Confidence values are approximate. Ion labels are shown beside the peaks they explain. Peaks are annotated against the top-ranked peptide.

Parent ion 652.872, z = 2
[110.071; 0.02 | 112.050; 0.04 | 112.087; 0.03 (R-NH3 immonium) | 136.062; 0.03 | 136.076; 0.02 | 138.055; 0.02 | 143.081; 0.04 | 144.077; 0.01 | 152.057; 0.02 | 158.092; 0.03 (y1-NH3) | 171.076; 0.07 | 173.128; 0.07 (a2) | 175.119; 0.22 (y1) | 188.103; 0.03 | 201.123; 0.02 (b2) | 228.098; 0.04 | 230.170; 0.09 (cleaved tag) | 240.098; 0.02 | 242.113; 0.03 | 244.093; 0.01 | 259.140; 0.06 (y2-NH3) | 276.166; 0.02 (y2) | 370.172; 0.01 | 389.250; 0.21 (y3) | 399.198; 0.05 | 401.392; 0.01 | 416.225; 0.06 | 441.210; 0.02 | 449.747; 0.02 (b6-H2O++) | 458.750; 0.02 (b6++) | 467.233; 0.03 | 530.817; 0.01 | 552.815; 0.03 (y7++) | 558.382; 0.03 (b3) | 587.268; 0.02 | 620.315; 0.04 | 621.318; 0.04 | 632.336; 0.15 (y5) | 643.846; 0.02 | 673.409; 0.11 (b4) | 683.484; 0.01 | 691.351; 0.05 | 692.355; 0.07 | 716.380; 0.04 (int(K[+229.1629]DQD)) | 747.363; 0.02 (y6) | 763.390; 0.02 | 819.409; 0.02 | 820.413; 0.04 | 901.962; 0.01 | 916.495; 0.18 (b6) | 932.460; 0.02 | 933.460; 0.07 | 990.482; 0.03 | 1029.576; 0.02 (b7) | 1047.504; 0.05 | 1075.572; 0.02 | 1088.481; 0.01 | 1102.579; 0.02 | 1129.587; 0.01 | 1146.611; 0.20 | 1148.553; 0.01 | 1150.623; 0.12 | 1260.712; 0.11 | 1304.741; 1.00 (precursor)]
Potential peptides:
- TVK[+229.1629]DQDITR | 0.99
Modified residues: a TMT 6/10/11-plex tag on K3
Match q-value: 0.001

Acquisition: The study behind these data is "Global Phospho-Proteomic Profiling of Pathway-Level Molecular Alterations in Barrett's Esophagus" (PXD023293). This sample is of Homo sapiens origin. The sample: material: esophageal biopsy; multiplexed: Barrett's esophagus, paired adjacent normal and non-Barrett's control biopsies. Digested with trypsin. Which instrument? Q Exactive HF-X. Processing: isotope clusters collapsed and converted to charge 1; other peaks left as measured.